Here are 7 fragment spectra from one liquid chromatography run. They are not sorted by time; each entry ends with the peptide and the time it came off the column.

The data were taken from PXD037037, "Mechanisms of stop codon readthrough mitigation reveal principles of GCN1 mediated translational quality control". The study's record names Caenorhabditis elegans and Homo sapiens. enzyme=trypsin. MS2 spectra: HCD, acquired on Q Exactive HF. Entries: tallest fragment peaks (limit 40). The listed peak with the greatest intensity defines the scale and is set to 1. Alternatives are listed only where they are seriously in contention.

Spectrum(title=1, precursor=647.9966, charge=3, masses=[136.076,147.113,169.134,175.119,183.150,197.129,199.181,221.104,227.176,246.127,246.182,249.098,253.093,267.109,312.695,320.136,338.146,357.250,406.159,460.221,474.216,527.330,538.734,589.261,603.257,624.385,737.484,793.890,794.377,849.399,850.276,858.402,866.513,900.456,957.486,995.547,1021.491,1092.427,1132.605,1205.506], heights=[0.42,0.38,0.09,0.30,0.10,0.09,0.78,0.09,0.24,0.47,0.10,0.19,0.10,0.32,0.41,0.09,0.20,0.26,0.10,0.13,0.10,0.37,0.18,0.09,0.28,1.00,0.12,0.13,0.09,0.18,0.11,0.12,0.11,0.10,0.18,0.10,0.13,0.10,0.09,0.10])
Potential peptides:
1) LLESHDDHEELPPLAAR (confidence 99%)
Fragment assignments: 175.12 is y1 | 199.18 is a2 | 227.18 is b2 | 249.10 is int HE-H2O | 253.09 is int HD | 267.11 is int HE | 312.70 is y6²⁺ | 474.22 is b8²⁺ | 527.33 is y5 | 538.73 is b9²⁺ | 603.26 is b10²⁺ | 624.39 is y6 | 793.89 is y14²⁺ | 849.40 is y15-H2O²⁺ | 858.40 is y15²⁺ | 866.51 is y8 | 995.55 is y9 | 1132.61 is y10 | 1205.51 is b10
Retention time: 82.4 min

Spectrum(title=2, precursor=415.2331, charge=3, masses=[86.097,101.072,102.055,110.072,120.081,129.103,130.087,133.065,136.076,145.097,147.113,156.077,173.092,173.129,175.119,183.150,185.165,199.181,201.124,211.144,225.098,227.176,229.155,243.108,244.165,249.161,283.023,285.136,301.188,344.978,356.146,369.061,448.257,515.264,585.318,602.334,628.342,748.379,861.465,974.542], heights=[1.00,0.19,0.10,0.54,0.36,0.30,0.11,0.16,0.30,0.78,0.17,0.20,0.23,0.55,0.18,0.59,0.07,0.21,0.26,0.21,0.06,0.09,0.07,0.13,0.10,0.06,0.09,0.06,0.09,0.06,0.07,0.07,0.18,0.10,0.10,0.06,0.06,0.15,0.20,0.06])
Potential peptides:
1) TAPILYHFGPK (confidence 99%)
Fragment assignments: 86.10 is imm L/I | 110.07 is imm H | 120.08 is imm F | 129.10 is y1-H2O | 130.09 is y1-NH3 | 136.08 is imm Y | 145.10 is a2 | 147.11 is y1 | 173.09 is b2 | 183.15 is int PI-CO | 199.18 is int IL-CO | 211.14 is int PI | 227.18 is int IL | 244.17 is y2 | 285.14 is int HF | 301.19 is y3 | 448.26 is y4 | 585.32 is y5 | 748.38 is y6 | 861.47 is y7 | 974.54 is y8
Retention time: 87.9 min

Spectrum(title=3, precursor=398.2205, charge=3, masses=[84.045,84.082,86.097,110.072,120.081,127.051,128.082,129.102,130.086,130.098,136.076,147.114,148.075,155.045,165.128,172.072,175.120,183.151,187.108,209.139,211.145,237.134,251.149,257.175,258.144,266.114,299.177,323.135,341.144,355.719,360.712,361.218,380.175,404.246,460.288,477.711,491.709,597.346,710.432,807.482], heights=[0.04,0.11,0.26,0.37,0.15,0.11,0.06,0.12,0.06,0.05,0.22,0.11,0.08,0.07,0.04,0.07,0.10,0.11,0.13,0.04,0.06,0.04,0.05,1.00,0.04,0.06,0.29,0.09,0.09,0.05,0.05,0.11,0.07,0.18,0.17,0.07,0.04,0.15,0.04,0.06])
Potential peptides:
1) GNDVPLHVSVR (confidence 99%)
Fragment assignments: 86.10 is imm L/I | 110.07 is imm H | 155.05 is b2-NH3 | 172.07 is b2 | 175.12 is y1 | 299.18 is y5²⁺ | 355.72 is y6²⁺ | 361.22 is y3 | 404.25 is y7²⁺ | 460.29 is y4 | 597.35 is y5 | 710.43 is y6 | 807.48 is y7
Retention time: 128.3 min

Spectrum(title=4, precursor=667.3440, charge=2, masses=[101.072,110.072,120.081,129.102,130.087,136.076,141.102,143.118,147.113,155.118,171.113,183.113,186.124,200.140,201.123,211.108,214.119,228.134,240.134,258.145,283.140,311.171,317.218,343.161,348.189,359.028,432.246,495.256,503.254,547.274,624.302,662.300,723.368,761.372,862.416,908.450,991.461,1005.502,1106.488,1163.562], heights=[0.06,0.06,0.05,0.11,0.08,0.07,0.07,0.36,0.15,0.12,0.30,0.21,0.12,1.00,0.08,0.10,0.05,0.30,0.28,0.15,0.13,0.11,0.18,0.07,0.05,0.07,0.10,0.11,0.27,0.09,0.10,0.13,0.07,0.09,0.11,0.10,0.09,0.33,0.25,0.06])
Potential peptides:
1) AVSAPGQVEFGSGK (confidence 99%)
Fragment assignments: 101.07 is imm Q | 120.08 is imm F | 129.10 is y1-H2O | 130.09 is y1-NH3 | 143.12 is a2 | 147.11 is y1 | 171.11 is b2 | 186.12 is y2-H2O | 200.14 is int QV-CO | 228.13 is int QV | 240.13 is b3-H2O | 258.15 is b3 | 283.14 is int PGQ | 311.17 is b4-H2O | 348.19 is y4 | 495.26 is y5 | 503.25 is y10²⁺ | 624.30 is y6 | 723.37 is y7 | 908.45 is y9 | 1005.50 is y10 | 1163.56 is y12
Retention time: 66.2 min

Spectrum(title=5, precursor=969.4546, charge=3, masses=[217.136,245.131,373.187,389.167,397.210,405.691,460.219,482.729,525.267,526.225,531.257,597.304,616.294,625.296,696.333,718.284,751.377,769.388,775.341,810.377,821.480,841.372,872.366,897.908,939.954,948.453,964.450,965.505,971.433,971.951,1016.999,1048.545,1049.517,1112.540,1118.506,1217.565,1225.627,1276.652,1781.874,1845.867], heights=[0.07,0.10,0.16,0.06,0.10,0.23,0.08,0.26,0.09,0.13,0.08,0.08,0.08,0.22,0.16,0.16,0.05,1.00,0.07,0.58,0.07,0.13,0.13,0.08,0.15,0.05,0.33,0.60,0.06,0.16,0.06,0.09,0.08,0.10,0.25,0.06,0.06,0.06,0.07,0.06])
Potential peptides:
1) GHGHHVANPGPPC(cam)TFDLM(ox)PVPFQSYK (confidence 99%)
Fragment assignments: 217.14 is int PF-CO | 245.13 is int PF | 373.19 is int PFQ | 389.17 is b4 | 397.21 is y3 | 405.69 is b8²⁺ | 460.22 is int PFQS | 482.73 is b10²⁺ | 525.27 is y4 | 526.23 is b5 | 531.26 is b11²⁺ | 597.30 is a6 | 625.30 is b6 | 696.33 is b7 | 718.28 is int PPC(cam)TFD | 751.38 is y6-H2O | 769.39 is y6 | 775.34 is b15-NH3²⁺ | 810.38 is b8 | 841.37 is b16²⁺ | 897.91 is b17²⁺ | 939.95 is y16-CH4SO²⁺ | 964.45 is b10 | 965.51 is y8 | 971.43 is b18²⁺ | 971.95 is y16²⁺ | 1048.55 is y9-CH4SO | 1112.54 is y9 | 1225.63 is y10 | 1276.65 is y11-CH4SO | 1845.87 is y15
Retention time: 109.1 min

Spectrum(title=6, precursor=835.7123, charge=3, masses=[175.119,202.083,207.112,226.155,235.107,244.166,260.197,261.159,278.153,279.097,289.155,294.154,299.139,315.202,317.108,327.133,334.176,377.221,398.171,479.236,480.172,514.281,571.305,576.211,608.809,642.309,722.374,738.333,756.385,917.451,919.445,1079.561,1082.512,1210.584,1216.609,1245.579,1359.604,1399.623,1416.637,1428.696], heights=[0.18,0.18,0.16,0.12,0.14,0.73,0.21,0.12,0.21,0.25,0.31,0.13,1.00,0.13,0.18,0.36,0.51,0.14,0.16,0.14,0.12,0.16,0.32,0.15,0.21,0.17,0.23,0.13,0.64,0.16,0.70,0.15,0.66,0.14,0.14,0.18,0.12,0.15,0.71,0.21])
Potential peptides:
1) VAYYYDSNIGNYYYGQGHVMK (confidence 99%)
Fragment assignments: 202.08 is int SN | 207.11 is int AY-CO | 235.11 is int AY | 278.15 is y2 | 279.10 is int YD | 294.15 is int GHV | 299.14 is int YY-CO | 317.11 is int DSN | 327.13 is int YY | 334.18 is b3 | 377.22 is y3 | 398.17 is int AYY | 479.24 is b4-H2O | 480.17 is int YDSN | 514.28 is y4 | 571.31 is y5 | 756.39 is y7 | 919.45 is y8 | 1082.51 is y9 | 1245.58 is y10 | 1359.60 is y11 | 1399.62 is y12-NH3 | 1416.64 is y12
Retention time: 108.1 min

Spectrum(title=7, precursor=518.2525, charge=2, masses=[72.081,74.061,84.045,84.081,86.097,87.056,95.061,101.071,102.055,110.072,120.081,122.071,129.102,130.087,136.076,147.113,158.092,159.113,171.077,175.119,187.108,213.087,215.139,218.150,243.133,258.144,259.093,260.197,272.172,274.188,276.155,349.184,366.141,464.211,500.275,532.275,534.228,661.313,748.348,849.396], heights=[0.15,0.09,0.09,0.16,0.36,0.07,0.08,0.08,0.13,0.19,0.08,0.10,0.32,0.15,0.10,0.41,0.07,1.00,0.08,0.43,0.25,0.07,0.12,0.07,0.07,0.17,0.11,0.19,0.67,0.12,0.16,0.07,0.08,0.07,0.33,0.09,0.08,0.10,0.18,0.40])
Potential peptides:
1) SVTSEEEVR (confidence 99%)
Fragment assignments: 72.08 is imm V | 74.06 is imm T | 84.05 is imm E-H2O | 102.06 is imm E | 158.09 is y1-NH3 | 159.11 is a2 | 175.12 is y1 | 187.11 is b2 | 274.19 is y2 | 532.28 is y4 | 661.31 is y5 | 748.35 is y6 | 849.40 is y7
Retention time: 23.5 min